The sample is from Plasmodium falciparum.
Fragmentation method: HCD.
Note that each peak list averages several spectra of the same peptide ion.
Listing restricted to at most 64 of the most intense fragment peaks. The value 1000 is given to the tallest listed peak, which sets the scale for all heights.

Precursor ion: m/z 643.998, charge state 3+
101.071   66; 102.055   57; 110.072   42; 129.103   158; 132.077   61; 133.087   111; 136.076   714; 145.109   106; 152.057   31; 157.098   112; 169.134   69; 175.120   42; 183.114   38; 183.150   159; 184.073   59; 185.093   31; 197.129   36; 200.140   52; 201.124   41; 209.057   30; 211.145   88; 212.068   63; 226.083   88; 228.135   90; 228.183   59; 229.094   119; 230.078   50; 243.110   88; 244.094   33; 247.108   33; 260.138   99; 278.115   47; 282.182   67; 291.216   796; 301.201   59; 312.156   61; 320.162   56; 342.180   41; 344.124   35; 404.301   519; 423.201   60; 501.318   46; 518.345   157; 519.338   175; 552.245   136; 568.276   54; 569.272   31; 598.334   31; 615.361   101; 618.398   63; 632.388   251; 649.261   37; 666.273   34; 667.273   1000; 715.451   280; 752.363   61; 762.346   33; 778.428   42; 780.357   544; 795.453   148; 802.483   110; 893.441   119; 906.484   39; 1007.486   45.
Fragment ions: imm Q 101.07; imm E 102.06; imm Y 136.08; cleaved tag 145.11; int. LN-CO 200.14; int. LN 228.14; int. NN 229.09; int. NQ 243.11; b1 260.14; int. YN 278.12; y1 291.22; int. NNI 342.18; y2 404.30; b2 423.20; y3-NH3 501.32; y3 518.35; b3 552.25; y4-NH3 615.36; y4 632.39; b4-H2O 649.26; b4 667.27; a5 752.36; b5-H2O 762.35; y5-NH3 778.43; b5 780.36; y5 795.45; b6 893.44; y6-NH3 906.48; b7 1007.49
Candidate: [iTRAQ4plex]-DYEDLLNQYNNIK[iTRAQ4plex]
Certainty: very strong, 99%
Molecular formula: C80[13C]6H132N20[15N]2O28 | Share of listed intensity explained: 69% | Bond coverage: 12 of 12